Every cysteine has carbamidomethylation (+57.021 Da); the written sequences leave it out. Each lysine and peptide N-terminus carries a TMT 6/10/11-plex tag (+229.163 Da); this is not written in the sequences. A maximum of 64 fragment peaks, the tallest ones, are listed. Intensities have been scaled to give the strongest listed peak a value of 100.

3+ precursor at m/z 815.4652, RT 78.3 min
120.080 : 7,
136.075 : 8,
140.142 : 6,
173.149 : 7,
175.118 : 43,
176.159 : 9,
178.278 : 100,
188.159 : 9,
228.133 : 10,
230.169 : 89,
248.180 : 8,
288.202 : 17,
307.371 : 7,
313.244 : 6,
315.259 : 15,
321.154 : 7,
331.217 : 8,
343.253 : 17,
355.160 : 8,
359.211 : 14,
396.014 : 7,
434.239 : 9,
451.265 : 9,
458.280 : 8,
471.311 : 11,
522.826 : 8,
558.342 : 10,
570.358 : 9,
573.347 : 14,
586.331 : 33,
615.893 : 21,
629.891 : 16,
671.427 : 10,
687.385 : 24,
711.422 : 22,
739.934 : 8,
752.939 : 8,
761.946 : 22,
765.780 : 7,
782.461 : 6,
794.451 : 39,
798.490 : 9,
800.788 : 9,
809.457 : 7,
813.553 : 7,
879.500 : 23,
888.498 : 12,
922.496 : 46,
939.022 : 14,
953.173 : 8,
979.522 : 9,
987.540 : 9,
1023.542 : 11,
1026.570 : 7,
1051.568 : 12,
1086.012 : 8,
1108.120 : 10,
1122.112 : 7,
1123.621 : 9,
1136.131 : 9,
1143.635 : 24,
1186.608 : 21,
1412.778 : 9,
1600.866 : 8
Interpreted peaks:
175.118 y1+
451.265 y3+
922.496 y8+
1023.542 y9+
1186.608 y10+
879.500 y13++
987.540 y15++
1051.568 y16++
343.253 b1+
471.311 b2+
687.385 b4+
522.826 b5++
573.347 b6++
629.891 b7++
711.422 b8++
761.946 b9++
321.154 y2-NH3+
434.239 y3-NH3+
752.939 b9-H2O++
888.498 b12-H2O++
939.022 b13-H2O++
315.259 a1+
809.457 precursor-H2O+++
136.075 imm. Y
230.169 cleaved tag
First choice: IQTDKTIYTPSSTVLYR, 0.99
Formula: C105[13C]8H184N24[15N]2O33
Mass error: +0.4 ppm
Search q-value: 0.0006
Protein: Complement C3 (C3, A0A8C0NYP3)
Measured neutral mass: 2443.374 Da
Cleavage: one end was not made by the enzyme

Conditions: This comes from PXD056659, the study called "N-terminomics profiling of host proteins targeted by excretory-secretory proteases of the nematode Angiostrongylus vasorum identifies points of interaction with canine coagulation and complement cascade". Species in the dataset: Canis lupus familiaris and Angiostrongylus vasorum. The sample: material: serum; health: healthy; tmt channels: Angiostrongylus vasorum ESP-treated and PBS control, 5 dogs each; extract: post-polymer N-terminal peptides (TAILS). Enzyme: trypsin. Recorded with HCD fragmentation (instrument: Orbitrap Fusion Lumos).